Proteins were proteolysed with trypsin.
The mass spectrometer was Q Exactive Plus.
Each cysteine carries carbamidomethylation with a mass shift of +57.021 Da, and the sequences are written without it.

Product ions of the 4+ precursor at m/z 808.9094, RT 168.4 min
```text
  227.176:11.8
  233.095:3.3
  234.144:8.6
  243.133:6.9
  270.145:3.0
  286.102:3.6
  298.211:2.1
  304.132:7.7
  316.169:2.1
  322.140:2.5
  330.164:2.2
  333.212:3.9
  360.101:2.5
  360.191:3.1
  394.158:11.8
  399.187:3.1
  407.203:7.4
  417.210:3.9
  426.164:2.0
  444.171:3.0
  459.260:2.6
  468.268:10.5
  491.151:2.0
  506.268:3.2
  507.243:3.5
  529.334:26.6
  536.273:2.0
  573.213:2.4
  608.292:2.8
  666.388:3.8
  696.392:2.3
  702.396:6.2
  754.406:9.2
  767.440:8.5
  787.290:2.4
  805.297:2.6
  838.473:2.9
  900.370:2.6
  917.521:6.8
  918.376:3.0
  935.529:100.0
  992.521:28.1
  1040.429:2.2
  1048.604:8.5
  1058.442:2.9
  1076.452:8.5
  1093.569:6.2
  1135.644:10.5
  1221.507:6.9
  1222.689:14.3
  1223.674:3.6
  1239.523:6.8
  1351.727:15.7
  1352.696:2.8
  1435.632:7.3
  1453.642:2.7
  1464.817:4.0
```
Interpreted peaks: 234.144 -> y2 +SK, 333.212 -> y3 +V, 529.334 -> y5 +PV, 666.388 -> y6 +H, 767.440 -> y7 +T, 838.473 -> y8 +A, 935.529 -> y9 +P, 468.268 -> y9^2+, 1048.604 -> y10 +L, 1135.644 -> y11 +S, 1222.689 -> y12 +S, 1351.727 -> y13 +E, 1464.817 -> y14 +L, 444.171 -> b5, 573.213 -> b6 +E, 805.297 -> b8 +MT, 918.376 -> b9 +L, 1076.452 -> b11 +SA, 1239.523 -> b12 +Y, 1453.642 -> b14 +IT, 917.521 -> y9-H2O, 459.260 -> y9-H2O^2+, 426.164 -> b5-H2O, 787.290 -> b8-H2O, 900.370 -> b9-H2O, 1058.442 -> b11-H2O, 1221.507 -> b12-H2O, 1435.632 -> b14-H2O, 227.176 -> int LL, 233.095 -> int MT, 243.133 -> int LE, 270.145 -> int PAT, 298.211 -> int ALL, 304.132 -> int TMA, 316.169 -> int MAL, 322.140 -> int SAY, 330.164 -> int LES, 360.101 -> int DDE, 407.203 -> int PATH
Candidates, best first:
1. GGVDDEMTLSAYITMALLESSLPATHPVVSK 0.99
Calculated monoisotopic mass: 3231.6043 Da; Matched intensity: 77%; Bonds covered: 19 of 30; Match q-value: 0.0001; Precursor neutral mass: 3231.608 Da